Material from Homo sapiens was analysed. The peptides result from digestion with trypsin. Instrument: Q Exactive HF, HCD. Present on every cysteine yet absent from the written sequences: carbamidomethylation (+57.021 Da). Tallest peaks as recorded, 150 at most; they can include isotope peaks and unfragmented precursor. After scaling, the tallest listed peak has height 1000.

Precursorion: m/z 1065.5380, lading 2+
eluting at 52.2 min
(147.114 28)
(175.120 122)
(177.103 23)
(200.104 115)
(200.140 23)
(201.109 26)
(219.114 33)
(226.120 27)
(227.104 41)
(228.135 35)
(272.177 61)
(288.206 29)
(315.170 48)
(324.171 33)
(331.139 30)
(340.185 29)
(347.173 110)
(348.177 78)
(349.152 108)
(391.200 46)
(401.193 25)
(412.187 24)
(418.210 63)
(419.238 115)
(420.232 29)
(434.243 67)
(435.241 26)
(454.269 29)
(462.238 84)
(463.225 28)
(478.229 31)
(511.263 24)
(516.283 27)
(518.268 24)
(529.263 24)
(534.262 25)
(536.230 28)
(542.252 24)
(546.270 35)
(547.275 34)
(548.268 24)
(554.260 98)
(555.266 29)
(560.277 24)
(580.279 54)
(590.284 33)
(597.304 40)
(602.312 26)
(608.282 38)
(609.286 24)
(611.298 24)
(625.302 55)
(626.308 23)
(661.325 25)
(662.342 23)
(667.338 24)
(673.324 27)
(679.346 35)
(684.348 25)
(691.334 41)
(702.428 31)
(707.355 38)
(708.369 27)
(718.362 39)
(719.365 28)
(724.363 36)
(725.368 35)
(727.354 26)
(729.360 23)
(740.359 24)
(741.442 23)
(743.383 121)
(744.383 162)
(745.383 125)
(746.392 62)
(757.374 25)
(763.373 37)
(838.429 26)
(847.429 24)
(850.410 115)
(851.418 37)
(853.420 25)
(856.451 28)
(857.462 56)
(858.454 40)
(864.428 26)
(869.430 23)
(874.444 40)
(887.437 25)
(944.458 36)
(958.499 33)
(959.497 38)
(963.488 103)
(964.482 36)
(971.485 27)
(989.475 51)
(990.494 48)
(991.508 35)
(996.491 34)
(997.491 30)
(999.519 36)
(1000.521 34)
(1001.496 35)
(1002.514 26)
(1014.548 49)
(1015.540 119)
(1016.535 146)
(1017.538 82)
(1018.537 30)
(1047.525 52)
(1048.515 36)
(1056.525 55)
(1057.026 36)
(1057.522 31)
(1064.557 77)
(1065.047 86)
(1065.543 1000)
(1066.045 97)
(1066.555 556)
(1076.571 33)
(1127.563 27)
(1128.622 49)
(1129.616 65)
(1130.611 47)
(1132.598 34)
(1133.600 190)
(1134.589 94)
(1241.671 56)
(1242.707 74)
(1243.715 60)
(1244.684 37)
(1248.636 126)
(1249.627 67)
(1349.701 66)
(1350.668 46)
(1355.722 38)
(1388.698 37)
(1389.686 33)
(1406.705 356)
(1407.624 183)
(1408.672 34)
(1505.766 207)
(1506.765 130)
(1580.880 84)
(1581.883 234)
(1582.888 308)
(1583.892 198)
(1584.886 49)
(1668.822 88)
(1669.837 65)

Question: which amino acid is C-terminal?
That is arginine (R).

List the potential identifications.
  FSNLYVGTN(+0.98)GIISTQDFPR, firm

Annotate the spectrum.
y13 1406.705
y14 1505.766
y10 1133.600
y14-H2O++ 744.383
y14 13C 1506.765
y11 1248.636
y1 175.120
y3 419.238
y7 850.410
b3 349.152
y8 963.488
y15 1668.822
b4 462.238
a4 434.243
b13-H2O 1349.701
y15 13C 1669.837
y2 272.177
b5 625.302
precursor-H2O++ 1056.525
internal-SNL 315.170
internal-NLY 391.200
b13-NH3 1350.668
a5 597.304
b5-NH3 608.282
b6-NH3 707.355
y13-H2O 1388.698
y7 13C 851.418
y6 763.373
precursor-H2O++ 13C 1057.026
b6 724.363
y9 1076.571
internal-SNLY 478.229
precursor-H2O++ 13C2 1057.522
b3-H2O 331.139
b8-H2O 864.428
y4 534.262
b5-NH3 13C 609.286
b5 13C 626.308

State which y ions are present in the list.
y1, y2, y3, y4, y6, y7, y8, y9, y10, y11, y13, y14 and y15.